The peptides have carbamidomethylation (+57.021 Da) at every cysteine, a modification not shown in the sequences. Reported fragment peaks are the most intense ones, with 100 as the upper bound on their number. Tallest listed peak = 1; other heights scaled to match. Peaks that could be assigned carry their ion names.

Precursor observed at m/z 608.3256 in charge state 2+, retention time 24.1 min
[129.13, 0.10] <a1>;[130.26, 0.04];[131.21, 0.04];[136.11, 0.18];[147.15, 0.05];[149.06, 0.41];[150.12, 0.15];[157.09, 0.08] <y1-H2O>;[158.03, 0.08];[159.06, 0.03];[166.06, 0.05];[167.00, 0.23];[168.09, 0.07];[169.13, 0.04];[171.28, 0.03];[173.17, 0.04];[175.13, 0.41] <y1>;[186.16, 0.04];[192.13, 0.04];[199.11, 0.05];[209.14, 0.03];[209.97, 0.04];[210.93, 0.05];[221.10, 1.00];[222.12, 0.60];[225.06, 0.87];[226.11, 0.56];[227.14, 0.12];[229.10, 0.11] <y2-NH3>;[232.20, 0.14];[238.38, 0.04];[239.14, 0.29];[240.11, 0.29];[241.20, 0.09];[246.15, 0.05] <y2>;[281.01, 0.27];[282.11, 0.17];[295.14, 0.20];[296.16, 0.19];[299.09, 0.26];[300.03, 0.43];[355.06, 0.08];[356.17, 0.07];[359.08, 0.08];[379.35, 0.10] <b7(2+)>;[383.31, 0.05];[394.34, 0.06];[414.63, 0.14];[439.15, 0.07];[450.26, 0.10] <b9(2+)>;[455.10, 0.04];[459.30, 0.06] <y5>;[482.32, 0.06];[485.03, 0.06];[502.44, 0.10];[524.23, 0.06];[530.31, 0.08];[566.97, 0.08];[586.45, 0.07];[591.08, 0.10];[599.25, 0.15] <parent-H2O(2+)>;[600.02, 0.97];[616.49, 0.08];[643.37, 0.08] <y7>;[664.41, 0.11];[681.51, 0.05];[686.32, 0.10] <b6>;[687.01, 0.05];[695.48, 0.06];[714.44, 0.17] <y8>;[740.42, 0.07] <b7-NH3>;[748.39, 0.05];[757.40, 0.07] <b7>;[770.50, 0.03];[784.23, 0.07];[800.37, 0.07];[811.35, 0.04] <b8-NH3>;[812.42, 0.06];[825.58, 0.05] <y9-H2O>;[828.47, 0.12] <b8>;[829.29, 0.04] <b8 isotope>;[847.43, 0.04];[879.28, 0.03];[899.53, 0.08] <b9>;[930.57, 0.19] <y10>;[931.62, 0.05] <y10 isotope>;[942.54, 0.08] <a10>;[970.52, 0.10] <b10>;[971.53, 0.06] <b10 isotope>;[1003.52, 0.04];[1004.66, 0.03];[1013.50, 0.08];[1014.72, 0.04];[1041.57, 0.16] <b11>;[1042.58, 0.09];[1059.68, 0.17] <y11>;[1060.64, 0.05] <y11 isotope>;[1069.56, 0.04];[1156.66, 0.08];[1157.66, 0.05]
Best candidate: RESEALAAAAAR
Match confidence: 99%
PTMs: none
Chemical formula: C49H86N18O18
Theoretical neutral mass: 1214.6367 Da
Mass error: -0.1 ppm
Backbone bonds with an ion: 10 of 11
Protein: Small ribosomal subunit protein uS5 (rpsE, A0QSG6)
Residues: 199-210
Species: Mycolicibacterium smegmatis
Order taken from the database: S3-E4

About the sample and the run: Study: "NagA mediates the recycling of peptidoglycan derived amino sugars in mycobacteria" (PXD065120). Material from Mycolicibacterium smegmatis was analysed. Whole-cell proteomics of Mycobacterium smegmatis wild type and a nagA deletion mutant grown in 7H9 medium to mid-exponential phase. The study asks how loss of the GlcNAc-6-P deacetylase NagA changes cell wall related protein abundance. Recorded for this sample: material: whole cells; medium: Middlebrook 7H9; time: mid-exponential phase (OD600 0.8); genotype: wild type. Peptides were produced with trypsin as the protease. Instrument: Orbitrap Fusion. Fragments were measured at unit resolution, so match them within 0.5 m/z.